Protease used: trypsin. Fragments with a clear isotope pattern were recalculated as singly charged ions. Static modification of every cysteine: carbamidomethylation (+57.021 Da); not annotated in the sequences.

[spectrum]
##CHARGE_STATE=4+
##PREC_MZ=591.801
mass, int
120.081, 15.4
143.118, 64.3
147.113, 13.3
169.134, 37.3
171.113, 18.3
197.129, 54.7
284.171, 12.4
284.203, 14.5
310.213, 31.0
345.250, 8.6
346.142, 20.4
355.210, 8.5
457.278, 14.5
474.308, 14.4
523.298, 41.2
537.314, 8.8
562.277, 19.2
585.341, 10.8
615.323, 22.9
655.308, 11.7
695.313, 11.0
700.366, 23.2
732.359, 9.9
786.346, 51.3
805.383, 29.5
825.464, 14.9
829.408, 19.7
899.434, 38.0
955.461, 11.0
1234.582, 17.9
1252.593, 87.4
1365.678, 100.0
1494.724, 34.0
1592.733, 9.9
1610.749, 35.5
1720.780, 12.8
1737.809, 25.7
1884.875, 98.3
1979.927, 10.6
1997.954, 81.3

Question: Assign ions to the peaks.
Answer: 120.081 = immonium F; 143.118 = a2; 147.113 = y1; 169.134 = int PV-CO; 171.113 = b2; 197.129 = int PV; 284.171 = y2; 310.213 = int IPV; 355.210 = y3; 523.298 = y5; 562.277 = y10^2; 585.341 = int PVIFQ; 700.366 = int PVIFQD; 805.383 = y14^2; 1234.582 = y11-H2O; 1252.593 = y11; 1365.678 = y12; 1494.724 = y13; 1592.733 = y14-NH3; 1720.780 = y15-NH3; 1737.809 = y15; 1884.875 = y16; 1979.927 = y17-H2O; 1997.954 = y17

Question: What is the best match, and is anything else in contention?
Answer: GIPVIFQDELEERGEEPAAHK 0.99

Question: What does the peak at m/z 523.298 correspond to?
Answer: mz=523.298; ion=y5; description=the last 5 residues (PAAHK), charge 1+

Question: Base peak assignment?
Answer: mz=1365.678; ion=y12; description=the last 12 residues (LEERGEEPAAHK), charge 1+